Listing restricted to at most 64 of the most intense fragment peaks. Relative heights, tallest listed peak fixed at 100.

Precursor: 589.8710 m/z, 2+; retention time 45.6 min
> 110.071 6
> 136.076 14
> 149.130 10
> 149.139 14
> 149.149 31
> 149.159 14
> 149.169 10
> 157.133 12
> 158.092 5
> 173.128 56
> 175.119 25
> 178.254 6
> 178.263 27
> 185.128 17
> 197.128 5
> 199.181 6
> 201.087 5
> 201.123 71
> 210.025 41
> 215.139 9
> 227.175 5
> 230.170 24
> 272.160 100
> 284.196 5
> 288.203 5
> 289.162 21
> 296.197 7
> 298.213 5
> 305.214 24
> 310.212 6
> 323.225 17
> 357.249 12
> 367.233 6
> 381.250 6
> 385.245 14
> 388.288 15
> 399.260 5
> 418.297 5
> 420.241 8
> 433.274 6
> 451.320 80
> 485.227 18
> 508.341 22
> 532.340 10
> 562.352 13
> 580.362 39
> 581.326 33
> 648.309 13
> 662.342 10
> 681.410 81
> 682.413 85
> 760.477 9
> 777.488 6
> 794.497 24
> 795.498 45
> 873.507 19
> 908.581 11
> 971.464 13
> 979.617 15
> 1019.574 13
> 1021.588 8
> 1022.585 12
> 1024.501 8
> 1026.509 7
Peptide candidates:
  TVALLTEK(tmtpro)	99%
Modified residues: a TMTpro tag on K8
Chemical formula: C47[13C]7H96N10[15N]2O16
Precursor error: +2.7 ppm
Intensity explained: 42%
Bond coverage: 6 of 7
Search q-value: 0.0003
Source protein: Mitochondrial inner membrane m-AAA protease component AFG3L2 (Afg3l2, Q8JZQ2)
Location: 711-718
Observed mass: 1177.727 Da
Order not shown by the fragments: T1-V2
Fragment matches:
173.128: a2
201.123: b2
272.160: b3
284.196: int(VAL)
298.213: int(ALL)
305.214: tag ion
357.249: a4
367.233: b4-18
385.245: b4
399.260: int(ALLT)
451.320: y1
562.352: y2-18
580.362: y2
681.410: y3
794.497: y4

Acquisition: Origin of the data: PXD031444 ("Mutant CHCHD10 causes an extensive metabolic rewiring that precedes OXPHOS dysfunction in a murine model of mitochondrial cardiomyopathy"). The sample was sourced from Mus musculus. Experimental condition: material: heart. The peptides result from digestion with trypsin. These are HCD spectra acquired on Orbitrap Fusion Lumos.